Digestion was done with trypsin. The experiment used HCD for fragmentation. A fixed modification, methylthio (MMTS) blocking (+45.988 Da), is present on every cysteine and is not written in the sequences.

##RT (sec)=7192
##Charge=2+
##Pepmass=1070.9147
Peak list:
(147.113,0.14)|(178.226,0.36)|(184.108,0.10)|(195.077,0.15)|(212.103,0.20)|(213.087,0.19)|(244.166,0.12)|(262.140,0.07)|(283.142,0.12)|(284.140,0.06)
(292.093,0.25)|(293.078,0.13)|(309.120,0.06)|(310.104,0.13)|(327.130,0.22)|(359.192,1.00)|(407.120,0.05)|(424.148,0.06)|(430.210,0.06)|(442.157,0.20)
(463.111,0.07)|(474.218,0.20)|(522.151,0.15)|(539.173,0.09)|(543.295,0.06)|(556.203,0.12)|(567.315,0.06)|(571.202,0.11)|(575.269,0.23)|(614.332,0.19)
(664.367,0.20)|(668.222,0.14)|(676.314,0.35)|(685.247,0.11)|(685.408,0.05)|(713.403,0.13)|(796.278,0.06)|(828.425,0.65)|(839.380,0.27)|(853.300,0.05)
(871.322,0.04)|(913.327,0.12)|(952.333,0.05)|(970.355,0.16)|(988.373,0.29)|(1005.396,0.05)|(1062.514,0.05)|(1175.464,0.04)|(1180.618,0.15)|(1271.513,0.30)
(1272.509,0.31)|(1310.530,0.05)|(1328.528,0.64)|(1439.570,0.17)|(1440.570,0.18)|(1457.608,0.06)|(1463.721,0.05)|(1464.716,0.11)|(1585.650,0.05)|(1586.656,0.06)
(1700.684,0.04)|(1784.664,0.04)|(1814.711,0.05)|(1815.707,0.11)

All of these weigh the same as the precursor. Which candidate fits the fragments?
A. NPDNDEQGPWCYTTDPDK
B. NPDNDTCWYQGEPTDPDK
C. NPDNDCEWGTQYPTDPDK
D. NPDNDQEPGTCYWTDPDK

Final answer: A, NPDNDEQGPWCYTTDPDK.

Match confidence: very high, 99%
Peak identities: 147.113 [y1], 184.108 [a2], 195.077 [b2-NH3], 212.103 [b2], 213.087 [PD internal], 262.140 [y2], 283.142 [QGP internal], 284.140 [PW internal], 309.120 [b3-H2O], 310.104 [b3-NH3], 327.130 [b3], 359.192 [y3], 424.148 [b4-NH3], 442.157 [PDND internal], 474.218 [y4], 539.173 [b5-NH3], 556.203 [b5], 571.202 [PDNDE internal], 575.269 [y5], 668.222 [b6-NH3], 676.314 [y6], 685.247 [b6], 796.278 [b7-NH3], 839.380 [y7], 853.300 [b8-NH3], 970.355 [y8-H2O], 988.373 [y8], 1005.396 [y17-NH3++], 1271.513 [y10], 1272.509 [y10 13C], 1310.530 [y11-H2O], 1328.528 [y11], 1439.570 [y12-NH3], 1440.570 [y12-NH3 13C], 1585.650 [y13], 1586.656 [y13 13C], 1700.684 [y14], 1814.711 [y15]